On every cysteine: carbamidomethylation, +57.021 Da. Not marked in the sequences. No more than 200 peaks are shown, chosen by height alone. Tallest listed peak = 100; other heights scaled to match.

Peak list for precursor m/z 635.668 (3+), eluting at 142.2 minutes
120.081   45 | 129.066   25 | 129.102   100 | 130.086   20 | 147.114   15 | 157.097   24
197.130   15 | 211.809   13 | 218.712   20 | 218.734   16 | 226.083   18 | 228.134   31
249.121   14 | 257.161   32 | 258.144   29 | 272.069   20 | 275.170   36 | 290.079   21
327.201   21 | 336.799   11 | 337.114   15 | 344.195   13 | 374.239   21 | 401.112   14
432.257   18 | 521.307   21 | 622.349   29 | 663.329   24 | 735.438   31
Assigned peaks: y1 = 147.114, y2 = 275.170, y3 = 374.239, y4 = 521.307, y5 = 622.349, y6 = 735.438, b2 = 157.097, y1-NH3 = 130.086, y2-NH3 = 258.144, a2 = 129.102, a3 = 257.161, internal-VQ = 228.134, internal-TF = 249.121, internal-CE-H2O = 272.069, internal-CE = 290.079, immonium F = 120.081
Leading candidate: GVQCEINQQLLTFVQK [90%]
Modifications: only the fixed ones | Chemical formula: C83H137N23O26S | Backbone bonds with an ion: 7 of 15 | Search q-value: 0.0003 | From protein: Glyoxalase (elbB, B4EXM9) | Protein's organism: Proteus mirabilis

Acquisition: The study's record names Candida albicans and Proteus mirabilis HI4320. For digestion, trypsin was used. Instrument for these spectra: Q Exactive HF.